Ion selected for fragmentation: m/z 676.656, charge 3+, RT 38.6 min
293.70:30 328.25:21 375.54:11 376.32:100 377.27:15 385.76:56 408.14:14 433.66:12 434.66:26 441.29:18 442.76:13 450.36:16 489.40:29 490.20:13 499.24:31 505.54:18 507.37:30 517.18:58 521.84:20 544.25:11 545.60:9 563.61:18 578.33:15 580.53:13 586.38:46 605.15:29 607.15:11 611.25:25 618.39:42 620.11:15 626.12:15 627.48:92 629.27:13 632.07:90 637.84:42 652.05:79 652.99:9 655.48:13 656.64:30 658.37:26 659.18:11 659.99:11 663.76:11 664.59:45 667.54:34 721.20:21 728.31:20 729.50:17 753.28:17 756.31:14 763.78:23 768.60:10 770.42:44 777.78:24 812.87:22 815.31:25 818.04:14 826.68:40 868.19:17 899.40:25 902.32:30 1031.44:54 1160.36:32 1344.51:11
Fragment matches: 376.32 y1 +K(tmt), 489.40 y2 +I, 586.38 y3 +P, 293.70 y3²⁺, 753.28 y4 +S(ph), 868.19 y5 +D, 434.66 y5²⁺, 563.61 y7²⁺ +EE, 607.15 y8²⁺ +S, 756.31 y11²⁺ +PNS, 517.18 b3 +(tmt)-SEA, 728.31 b5 +PN, 815.31 b6 +S, 902.32 b7 +S, 1031.44 b8 +E, 1160.36 b9 +E, 826.68 b13²⁺, 655.48 y4-H3PO4, 328.25 y4-H3PO4²⁺, 385.76 y5-H3PO4²⁺, 899.40 y6-H3PO4, 450.36 y6-H3PO4²⁺, 442.76 b7-H2O²⁺, 507.37 b8-H2O²⁺, 629.27 b10-H2O²⁺, 1344.51 b11-H3PO4, 721.20 b12-H3PO4²⁺, 777.78 b13-H3PO4²⁺, 818.04 b13-H2O²⁺, 499.24 b3-H2O or y6²⁺, 770.42 b12²⁺ or y5-H3PO4, 377.27 y1 isotope
Ranked matches:
* (tmt)-SEAPNSSEEDS(ph)PIK(tmt) (confidence 99%)
Calculated monoisotopic mass: 2026.9502 Da; Protein match: ZZ-type zinc finger-containing protein 3 (ZZZ3, Q8IYH5); Location: 125-138; Observed mass: 2026.946 Da

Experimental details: The sample comes from Homo sapiens. Experimental condition: strain: HEK293T; material: cells; extract: phosphopeptide enrichment (Fe-NTA); fraction: 1. Proteins were proteolysed with trypsin. MS2 spectra: CID, acquired on Orbitrap Fusion Lumos. MS2 resolution: low (0.5 m/z tolerance).